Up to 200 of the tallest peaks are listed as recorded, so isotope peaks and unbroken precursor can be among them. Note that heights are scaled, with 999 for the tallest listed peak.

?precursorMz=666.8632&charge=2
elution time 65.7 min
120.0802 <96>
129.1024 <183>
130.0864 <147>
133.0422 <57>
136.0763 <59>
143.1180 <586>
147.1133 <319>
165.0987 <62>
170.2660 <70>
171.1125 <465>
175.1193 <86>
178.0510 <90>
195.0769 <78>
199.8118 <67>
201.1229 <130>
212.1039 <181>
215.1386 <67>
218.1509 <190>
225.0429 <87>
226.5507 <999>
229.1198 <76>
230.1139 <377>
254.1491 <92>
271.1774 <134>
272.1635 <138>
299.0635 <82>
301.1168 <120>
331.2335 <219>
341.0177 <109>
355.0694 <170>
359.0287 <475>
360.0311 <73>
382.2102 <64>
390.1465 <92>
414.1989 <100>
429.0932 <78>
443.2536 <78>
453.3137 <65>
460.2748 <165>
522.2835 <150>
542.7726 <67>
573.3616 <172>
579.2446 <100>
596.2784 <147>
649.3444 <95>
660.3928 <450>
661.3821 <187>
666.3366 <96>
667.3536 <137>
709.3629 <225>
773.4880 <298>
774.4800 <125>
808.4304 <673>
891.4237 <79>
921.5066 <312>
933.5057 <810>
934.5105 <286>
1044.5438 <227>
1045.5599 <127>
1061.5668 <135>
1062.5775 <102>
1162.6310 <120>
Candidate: GLTQC[Carbamidomethyl]LSLELAK - 0.85 or GLTQC[Carbamidomethyl]LSIELAK - 0.15
Leucine and isoleucine cannot be told apart here.
Modified residues: carbamidomethylation on C5
Monoisotopic mass: 1331.7119 Da
Mass error: -0.0 ppm
Bond coverage: 10 of 11
Observed mass: 1331.712 Da
Residues whose order the peaks leave open: G1-L2
Fragment matches (first sequence):
147.1133	y1
218.1509	y2
331.2335	y3
460.2748	y4
573.3616	y5
660.3928	y6
773.4880	y7
933.5057	y8
1061.5668	y9
1162.6310	y10
171.1125	b2
272.1635	b3
129.1024	y1-H2O
130.0864	y1-NH3
201.1229	y2-NH3
443.2536	y4-NH3
1044.5438	y9-NH3
522.2835	y9-H2O(2+)
254.1491	b3-H2O
382.2102	b4-H2O
143.1180	a2
212.1039	int. TQ-H2O
215.1386	int. LT
230.1139	int. TQ
390.1465	int. TQC[Carbamidomethyl]
133.0422	immonium C(cam)
934.5105	y8 M+1
1062.5775	y9 M+1
Another precursor seems to contribute: GGADLIVLYNSGR, charge 2, m/z 667.86; its peaks: y1 175.1193, b4 301.1168, b5 414.1989, y5 596.2784, y6 709.3629, y7 808.4304

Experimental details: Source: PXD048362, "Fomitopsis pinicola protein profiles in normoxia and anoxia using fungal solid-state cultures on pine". This one is from Fomitopsis pinicola. The protease here was trypsin. Source instrument: Orbitrap Exploris 480.